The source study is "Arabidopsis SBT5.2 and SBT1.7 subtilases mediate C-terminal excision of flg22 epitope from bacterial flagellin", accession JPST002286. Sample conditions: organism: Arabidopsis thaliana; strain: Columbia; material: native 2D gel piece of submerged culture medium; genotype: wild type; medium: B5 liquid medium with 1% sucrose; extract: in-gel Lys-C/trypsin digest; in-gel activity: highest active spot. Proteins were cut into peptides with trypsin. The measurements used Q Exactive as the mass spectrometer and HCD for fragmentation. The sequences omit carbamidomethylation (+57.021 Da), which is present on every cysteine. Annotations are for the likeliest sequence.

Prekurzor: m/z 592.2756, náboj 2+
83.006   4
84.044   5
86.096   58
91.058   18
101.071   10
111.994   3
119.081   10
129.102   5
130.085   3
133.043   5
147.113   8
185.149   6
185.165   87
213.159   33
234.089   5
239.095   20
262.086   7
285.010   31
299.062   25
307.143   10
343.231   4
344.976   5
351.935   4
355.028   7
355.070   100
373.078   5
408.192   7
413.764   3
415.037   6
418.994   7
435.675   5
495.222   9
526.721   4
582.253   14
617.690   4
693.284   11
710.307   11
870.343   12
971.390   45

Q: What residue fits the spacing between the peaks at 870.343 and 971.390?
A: Gap of 101.047 observed, consistent with residue mass 101.048 for threonine (T).

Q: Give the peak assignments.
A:
147.113  y1 +K
307.143  y2 +C
408.192  y3 +T
495.222  y4 +S
582.253  y5 +S
710.307  y6 +Q
870.343  y7 +C
435.675  y7^2
971.390  y8 +T
213.159  b2 +LV
129.102  y1-18
130.085  y1-17
693.284  y6-17
185.165  a2
234.089  int. TC-28
262.086  int. TC
84.044  imm Q-17
86.096  imm L/I
101.071  imm Q
133.043  imm C(cam)

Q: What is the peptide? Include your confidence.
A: LVTCQSSTCK
Probability correct: 0.99

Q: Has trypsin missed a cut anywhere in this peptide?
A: No site was missed.

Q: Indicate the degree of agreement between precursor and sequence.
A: Calculated m/z 592.2759 implies an error of -0.5 ppm.

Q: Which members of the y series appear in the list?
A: y1, y2, y3, y4, y5, y6, y7 and y8.